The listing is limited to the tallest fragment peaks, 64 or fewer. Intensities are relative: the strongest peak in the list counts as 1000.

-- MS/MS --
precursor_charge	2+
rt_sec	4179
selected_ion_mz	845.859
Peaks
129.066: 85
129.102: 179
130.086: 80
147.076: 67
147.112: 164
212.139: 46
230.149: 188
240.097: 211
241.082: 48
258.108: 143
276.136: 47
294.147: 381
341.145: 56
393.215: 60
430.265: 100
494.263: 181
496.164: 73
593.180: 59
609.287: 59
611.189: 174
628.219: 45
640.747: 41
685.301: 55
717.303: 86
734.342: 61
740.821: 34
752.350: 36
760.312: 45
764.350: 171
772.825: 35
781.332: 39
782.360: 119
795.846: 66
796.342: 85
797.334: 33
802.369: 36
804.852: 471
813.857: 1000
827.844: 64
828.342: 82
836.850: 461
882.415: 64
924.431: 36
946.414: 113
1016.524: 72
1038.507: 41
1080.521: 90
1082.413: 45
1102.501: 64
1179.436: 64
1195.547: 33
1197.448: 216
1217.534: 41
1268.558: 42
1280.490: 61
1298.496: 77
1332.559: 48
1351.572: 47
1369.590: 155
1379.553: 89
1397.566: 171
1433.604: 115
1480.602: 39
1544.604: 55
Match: EQTDDGVSVEDTVM[Oxidation]K and a sodium ion in place of a proton (+21.982 Da), position not fixed by the fragments (90%)
Peak identities: 147.112 [y1], 294.147 [y2], 393.215 [y3], 494.263 [y4], 609.287 [y5], 924.431 [y8], 1080.521 [y10], 1195.547 [y11], 1332.559 [y12], 1433.604 [y13], 717.303 [y13²⁺], 781.332 [y14²⁺], 258.108 [b2], 496.164 [b4], 611.189 [b5], 1082.413 [b10], 1197.448 [b11], 1298.496 [b12], 1397.566 [b13], 1544.604 [b14], 129.102 [y1-H2O], 130.086 [y1-NH3], 230.149 [y2-CH4SO], 276.136 [y2-H2O], 430.265 [y4-CH4SO], 1016.524 [y10-CH4SO], 1268.558 [y12-CH4SO], 685.301 [y13-CH4SO²⁺], 772.825 [y14-NH3²⁺], 240.097 [b2-H2O], 241.082 [b2-NH3], 341.145 [b3-H2O], 593.180 [b5-H2O], 1179.436 [b11-H2O], 1280.490 [b12-H2O], 1379.553 [b13-H2O], 1480.602 [b14-CH4SO], 813.857 [precursor-CH4SO²⁺], 836.850 [precursor-H2O²⁺]

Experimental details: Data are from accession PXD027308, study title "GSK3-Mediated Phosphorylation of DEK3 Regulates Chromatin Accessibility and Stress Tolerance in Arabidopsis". The material is from Arabidopsis thaliana. Digest: trypsin. Spectra were acquired by HCD fragmentation; the instrument was Q Exactive.